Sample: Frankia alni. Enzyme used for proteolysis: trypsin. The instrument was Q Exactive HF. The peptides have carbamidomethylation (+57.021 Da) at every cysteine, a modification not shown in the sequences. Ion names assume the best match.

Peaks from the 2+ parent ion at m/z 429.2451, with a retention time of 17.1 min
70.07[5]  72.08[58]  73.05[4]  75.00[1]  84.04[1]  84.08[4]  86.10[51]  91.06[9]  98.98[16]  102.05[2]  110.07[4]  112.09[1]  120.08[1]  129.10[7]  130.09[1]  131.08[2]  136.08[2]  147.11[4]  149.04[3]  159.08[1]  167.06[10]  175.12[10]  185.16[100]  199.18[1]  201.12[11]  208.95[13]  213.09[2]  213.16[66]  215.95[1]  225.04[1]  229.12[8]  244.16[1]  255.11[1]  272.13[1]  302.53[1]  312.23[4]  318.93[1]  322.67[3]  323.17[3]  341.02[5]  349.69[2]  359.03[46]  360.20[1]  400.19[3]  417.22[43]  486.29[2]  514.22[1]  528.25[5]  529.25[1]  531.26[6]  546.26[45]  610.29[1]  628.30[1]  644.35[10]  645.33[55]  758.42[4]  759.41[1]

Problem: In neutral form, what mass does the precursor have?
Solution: 856.476 Da, which is the difference m/z − 1.00728 multiplied by 2.

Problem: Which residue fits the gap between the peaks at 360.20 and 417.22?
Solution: With a residue mass of 57.02, glycine (G) matches the gap of 57.02.

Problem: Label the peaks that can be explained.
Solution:
72.08 → imm. V
84.04 → imm. E-H2O
86.10 → imm. L/I
102.05 → imm. E
112.09 → imm. R-NH3
175.12 → y1
185.16 → a2
201.12 → int(VE-CO)
213.16 → b2
229.12 → int(VE)
272.13 → y2-NH3
312.23 → b3
323.17 → y6++
360.20 → y3
400.19 → y4-NH3
417.22 → y4
528.25 → y5-H2O
546.26 → y5
628.30 → y6-NH3
645.33 → y6
758.42 → y7

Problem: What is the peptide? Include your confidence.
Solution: VLVEGANR
Match confidence: 99%
Other possibilities: none close

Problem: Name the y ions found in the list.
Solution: y1, y3, y4, y5, y6 and y7.

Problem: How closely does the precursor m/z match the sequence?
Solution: The m/z calculates to 429.2456, so the error is -1.2 ppm.

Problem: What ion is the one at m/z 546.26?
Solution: Ion y5 is the peak at m/z 546.26: the last 5 residues (EGANR), charge 1+.

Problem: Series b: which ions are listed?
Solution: b2 and b3.